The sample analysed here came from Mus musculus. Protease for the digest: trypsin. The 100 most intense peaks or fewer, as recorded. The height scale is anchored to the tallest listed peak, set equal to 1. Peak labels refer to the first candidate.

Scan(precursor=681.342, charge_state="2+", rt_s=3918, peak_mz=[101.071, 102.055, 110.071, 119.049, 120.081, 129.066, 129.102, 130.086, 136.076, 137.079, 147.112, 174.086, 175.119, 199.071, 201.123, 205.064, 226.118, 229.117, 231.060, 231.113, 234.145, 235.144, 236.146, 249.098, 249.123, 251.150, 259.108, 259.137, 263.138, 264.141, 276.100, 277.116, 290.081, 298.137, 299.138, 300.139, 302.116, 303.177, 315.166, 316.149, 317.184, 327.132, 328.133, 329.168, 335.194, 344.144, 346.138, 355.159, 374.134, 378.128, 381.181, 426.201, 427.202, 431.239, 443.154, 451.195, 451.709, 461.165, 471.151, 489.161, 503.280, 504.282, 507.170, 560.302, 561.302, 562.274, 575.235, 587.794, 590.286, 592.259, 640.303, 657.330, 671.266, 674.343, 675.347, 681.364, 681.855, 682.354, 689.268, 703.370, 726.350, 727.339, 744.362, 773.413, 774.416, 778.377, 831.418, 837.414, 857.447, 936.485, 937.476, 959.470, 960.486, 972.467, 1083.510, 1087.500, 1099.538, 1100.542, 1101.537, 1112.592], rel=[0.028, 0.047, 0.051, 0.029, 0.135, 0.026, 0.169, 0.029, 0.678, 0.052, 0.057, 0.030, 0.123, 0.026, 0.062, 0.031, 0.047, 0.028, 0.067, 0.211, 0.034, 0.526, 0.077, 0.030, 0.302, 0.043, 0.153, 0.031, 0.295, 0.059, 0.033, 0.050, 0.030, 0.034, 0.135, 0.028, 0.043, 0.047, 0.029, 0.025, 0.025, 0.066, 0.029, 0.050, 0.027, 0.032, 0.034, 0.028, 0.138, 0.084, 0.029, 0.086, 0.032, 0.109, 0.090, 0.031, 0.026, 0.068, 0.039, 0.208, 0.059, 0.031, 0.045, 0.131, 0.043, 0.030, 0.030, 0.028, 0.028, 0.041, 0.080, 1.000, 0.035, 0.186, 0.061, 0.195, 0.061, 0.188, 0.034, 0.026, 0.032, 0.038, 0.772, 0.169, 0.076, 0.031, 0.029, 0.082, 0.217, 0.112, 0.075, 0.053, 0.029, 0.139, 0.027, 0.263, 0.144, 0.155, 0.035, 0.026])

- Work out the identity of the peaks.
  136.08 is immonium Y | 235.14 is a2 | 263.14 is b2 | 674.34 is y7 | 129.10 is y1-H2O | 773.41 is y8 | 1100.54 is y10 isotope | 1099.54 is y10 | 560.30 is y6 | 426.20 is b3 | 236.15 is a2 isotope | 774.42 is y8 isotope | 675.35 is y7 isotope | 264.14 is b2 isotope | 503.28 is y5 | 147.11 is y1 | 137.08 is immonium Y isotope | 226.12 is internal-GPA | 561.30 is y6 isotope | 1101.54 is y10 2nd isotope | 234.15 is y2 | 427.20 is b3 isotope | 504.28 is y5 isotope | 130.09 is y1-NH3 | 335.19 is y3 | 317.18 is y3-H2O

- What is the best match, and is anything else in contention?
  #1 YVYYVNGPATSK [99%]

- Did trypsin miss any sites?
  Zero missed sites.

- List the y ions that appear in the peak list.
  y1, y2, y3, y5, y6, y7, y8 and y10.

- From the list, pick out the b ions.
  b2 and b3.

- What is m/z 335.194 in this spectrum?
  The ion y3 accounts for m/z 335.194: the last 3 residues (TSK), charge 1+.